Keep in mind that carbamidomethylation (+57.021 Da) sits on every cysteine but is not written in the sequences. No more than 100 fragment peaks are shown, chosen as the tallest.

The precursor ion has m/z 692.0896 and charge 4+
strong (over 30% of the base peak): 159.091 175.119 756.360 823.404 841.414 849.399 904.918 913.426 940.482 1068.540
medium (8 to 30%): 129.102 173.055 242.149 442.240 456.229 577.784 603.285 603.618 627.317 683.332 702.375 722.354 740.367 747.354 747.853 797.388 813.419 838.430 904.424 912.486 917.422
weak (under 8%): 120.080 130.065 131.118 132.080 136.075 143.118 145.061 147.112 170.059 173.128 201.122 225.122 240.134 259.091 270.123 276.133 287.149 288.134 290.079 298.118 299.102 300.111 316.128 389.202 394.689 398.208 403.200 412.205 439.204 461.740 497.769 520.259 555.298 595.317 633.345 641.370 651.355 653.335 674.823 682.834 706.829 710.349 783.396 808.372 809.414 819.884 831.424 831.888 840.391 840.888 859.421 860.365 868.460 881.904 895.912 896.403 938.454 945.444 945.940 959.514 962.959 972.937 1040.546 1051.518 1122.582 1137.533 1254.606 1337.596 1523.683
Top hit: [+43.0058]-EIRPNSTVQWEEVCRPWVSGHR
Chance of being right: 0.99
Modifications: carbamylation on the N-terminus; Chemical formula: C119H181N39O36S; Calculated monoisotopic mass: 2764.3252 Da; Precursor mass error: +1.5 ppm; Matched intensity: 73%; Bond coverage: 15 of 21; Protein's organism: Homo sapiens; Neutral mass: 2764.329 Da
Assignments: 849.40 (y13²⁺) | 756.36 (y12²⁺) | 913.43 (y14²⁺) | 841.41 (b7) | 159.09 (immonium W) | 823.40 (b7-H2O) | 904.92 (y14-NH3²⁺) | 1068.54 (b9) | 940.48 (b8) | 175.12 (y1) | 838.43 (y7) | 627.32 (y10²⁺) | 912.49 (a8) | 904.42 (y14-H2O²⁺) | 577.78 (y9²⁺) | 173.06 (b1) | 747.85 (b12-H2O²⁺) | 442.24 (b3) | 740.37 (b6) | 456.23 (y4) | 683.33 (b11-H2O²⁺) | 797.39 (b13-H2O²⁺) | 747.35 (y12-H2O²⁺) | 813.42 (a7) | 722.35 (b6-H2O) | 962.96 (y15²⁺) | 653.34 (b5) | 1040.55 (a9) | 682.83 (y11-H2O²⁺) | 840.89 (y13-NH3²⁺) | 145.06 (a1) | 412.21 (b7-H2O²⁺) | 298.12 (int WE-H2O) | 173.13 (int TV-CO) | 497.77 (y8²⁺) | 461.74 (b8-H2O²⁺) | 1137.53 (y9-NH3) | 316.13 (int WE) | 201.12 (int TV) | 288.13 (int WE-CO) | 1051.52 (b9-NH3) | 555.30 (y5) | 259.09 (int EE) | 840.39 (y13-H2O²⁺) | 439.20 (y4-NH3)

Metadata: The sample under study is from Homo sapiens. Conditions of this sample: clinical group: histologically normal; time: fetal; material: testis; extract: basic reversed-phase peptide fractionation; method: basic reversed-phase fractionation, LTQ Orbitrap Elite; fraction: 12. Protease: trypsin. Tandem mass spectra were obtained by HCD.